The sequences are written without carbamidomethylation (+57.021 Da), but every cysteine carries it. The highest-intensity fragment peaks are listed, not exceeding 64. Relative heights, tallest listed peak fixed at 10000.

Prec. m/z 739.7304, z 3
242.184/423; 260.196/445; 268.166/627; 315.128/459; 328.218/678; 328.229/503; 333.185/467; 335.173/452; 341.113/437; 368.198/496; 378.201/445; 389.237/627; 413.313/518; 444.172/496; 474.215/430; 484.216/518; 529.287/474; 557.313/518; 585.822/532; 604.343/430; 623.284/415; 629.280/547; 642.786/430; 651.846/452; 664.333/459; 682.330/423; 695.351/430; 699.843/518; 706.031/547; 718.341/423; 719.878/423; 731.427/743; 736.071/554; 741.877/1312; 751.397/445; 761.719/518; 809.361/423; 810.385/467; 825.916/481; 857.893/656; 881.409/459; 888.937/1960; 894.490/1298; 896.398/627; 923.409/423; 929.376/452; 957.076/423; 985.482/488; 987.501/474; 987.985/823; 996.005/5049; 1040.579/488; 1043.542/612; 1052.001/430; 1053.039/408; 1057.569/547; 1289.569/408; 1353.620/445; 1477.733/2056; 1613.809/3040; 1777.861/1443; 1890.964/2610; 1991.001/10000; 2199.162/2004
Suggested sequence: LLTLYNEAELYYKDVELK [99%]
Modifications: none | Elemental formula: C104H161N21O32 | Calculated mass: 2216.1617 Da | Mass error: +3.5 ppm | Share of listed intensity explained: 52% | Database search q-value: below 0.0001 | Species: Flavobacterium johnsoniae | Order not shown by the fragments: N6-E9, K13-V15, L17-K18
Fragment ions: y2-H2O (242.18), y2 (260.20), internal-NEA (315.13), b3 (328.22), internal-TLY (378.20), y3 (389.24), internal-NEAE (444.17), y8^2 (529.29), y9^2 (585.82), y16^3 (664.33), y6 (731.43), y12-NH3^2 (741.88), y14^2 (888.94), y7 (894.49), y16-NH3^2 (987.50), y16^2 (996.01), y17-H2O^2 (1043.54), y8 (1057.57), y13 (1613.81), y16 (1991.00)

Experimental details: Source organism: Flavobacterium johnsoniae. Digest: trypsin. Acquisition instrument: timsTOF Pro.